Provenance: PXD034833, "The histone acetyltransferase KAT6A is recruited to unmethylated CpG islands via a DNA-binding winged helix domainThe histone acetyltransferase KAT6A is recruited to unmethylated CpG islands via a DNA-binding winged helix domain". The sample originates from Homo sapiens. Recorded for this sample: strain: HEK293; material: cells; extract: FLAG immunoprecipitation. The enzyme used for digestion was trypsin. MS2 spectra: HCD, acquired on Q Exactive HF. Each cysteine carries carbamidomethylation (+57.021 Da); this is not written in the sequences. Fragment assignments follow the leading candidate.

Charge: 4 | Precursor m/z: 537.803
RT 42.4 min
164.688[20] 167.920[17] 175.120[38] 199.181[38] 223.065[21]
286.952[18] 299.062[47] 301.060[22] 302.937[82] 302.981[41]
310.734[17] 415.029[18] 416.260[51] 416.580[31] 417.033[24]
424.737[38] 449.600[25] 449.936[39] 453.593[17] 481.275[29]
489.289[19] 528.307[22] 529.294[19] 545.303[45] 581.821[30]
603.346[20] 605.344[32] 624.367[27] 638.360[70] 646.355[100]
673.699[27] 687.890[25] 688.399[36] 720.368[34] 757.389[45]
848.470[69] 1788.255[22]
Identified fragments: 175.120 -> y1 +R, 416.260 -> y3 +QI, 545.303 -> y4 +E, 646.355 -> y5 +T, 848.470 -> b8, 424.737 -> b8++, 581.821 -> b11++ +KEG, 638.360 -> b12++ +I, 687.890 -> b13++ +V, 757.389 -> y6-NH3
Candidate: LAARLEGHKEGIVQTEQIR
Probability correct: 90%
PTMs: none; Monoisotopic mass: 2147.1811 Da; Share of listed intensity explained: 40%; Bonds covered: 8 of 18; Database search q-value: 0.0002; Protein match: Parafibromin (CDC73, Q6P1J9); Measured neutral mass: 2147.183 Da; Order not fixed by the main ion series: L1-H8, K9-G11, Q17-I18